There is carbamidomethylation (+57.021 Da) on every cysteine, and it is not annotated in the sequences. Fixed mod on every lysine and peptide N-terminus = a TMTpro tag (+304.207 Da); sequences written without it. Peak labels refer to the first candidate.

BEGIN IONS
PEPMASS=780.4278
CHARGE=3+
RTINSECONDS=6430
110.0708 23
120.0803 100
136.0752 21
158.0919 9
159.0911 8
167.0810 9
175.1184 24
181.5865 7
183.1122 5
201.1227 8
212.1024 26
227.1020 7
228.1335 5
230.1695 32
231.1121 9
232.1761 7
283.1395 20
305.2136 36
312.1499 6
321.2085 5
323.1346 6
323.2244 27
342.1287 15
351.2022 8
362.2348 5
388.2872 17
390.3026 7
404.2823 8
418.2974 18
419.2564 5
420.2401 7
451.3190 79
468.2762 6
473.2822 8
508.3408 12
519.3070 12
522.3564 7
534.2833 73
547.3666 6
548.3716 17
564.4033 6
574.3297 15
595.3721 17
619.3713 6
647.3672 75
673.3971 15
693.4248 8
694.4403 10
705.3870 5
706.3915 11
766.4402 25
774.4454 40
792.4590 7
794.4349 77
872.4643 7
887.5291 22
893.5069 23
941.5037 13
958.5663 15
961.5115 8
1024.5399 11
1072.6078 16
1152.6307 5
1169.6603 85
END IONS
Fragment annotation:
175.1184: y1
473.2822: y4
574.3297: y5
673.3971: y6
774.4454: y7
887.5291: y8
958.5663: y9
1072.6078: y10
1169.6603: y11
362.2348: b1
419.2564: b2
534.2833: b3
647.3672: b4
794.4349: b5
941.5037: b6
158.0919: y1-NH3
1152.6307: y11-NH3
1024.5399: b7-H2O
619.3713: a4
766.4402: a5
183.1122: int. TV-H2O
201.1227: int. TV
212.1024: int. PN
228.1335: int. QV
283.1395: int. PNA
120.0803: Imm-F
305.2136: whole tag
Top hit: GGDLFFTQPNALTVTAQVR (confident)
Modifications: only the fixed ones | Elemental formula: C99[13C]7H168N26[15N]2O31 | Calculated monoisotopic mass: 2338.2606 Da | Precursor mass error: +0.4 ppm | Matched intensity: 60% | Species: Mus musculus | Measured neutral mass: 2338.262 Da

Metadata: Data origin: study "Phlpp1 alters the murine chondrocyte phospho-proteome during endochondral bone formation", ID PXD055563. Species sampled: Mus musculus. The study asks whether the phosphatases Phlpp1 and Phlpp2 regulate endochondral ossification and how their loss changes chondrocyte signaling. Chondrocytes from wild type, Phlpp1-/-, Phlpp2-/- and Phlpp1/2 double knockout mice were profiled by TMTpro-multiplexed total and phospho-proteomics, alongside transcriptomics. Experimental condition: material: chondrocytes; extract: total protein (unenriched); fraction: 12. Cleavage enzyme: trypsin. The instrument was Orbitrap Fusion Lumos.